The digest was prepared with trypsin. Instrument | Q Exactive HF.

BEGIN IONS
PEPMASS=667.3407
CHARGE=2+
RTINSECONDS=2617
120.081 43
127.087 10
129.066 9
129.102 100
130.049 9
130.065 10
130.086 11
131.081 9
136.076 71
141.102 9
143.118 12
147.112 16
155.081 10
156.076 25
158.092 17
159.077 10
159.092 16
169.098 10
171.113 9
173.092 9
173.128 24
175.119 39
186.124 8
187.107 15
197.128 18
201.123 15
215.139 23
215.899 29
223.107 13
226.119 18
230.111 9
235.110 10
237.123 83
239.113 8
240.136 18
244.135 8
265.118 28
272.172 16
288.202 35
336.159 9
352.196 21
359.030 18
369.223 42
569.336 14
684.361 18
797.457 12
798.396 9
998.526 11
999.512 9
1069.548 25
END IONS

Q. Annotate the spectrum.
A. imm(Y) 136.076 | y1-NH3 158.092 | y1 175.119 | a2 237.123 | b2 265.118 | y2 272.172 | b3 336.159 | y3-NH3 352.196 | y3 369.223 | y5 569.336 | y6 684.361 | y7 797.457 | y9 998.526 | y10 1069.548

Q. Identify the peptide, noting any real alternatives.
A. TYANSLDSIPPR
Estimated confidence: 99%

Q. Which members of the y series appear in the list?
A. y1, y2, y3, y5, y6, y7, y9 and y10.

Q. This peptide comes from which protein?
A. Probable leucine aminopeptidase 2 (lap2, Q4WFX9, Aspergillus fumigatus), residues 455 to 466.

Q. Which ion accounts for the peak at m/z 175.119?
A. The peak at m/z 175.119 is y1: the last residue (R), charge 1+.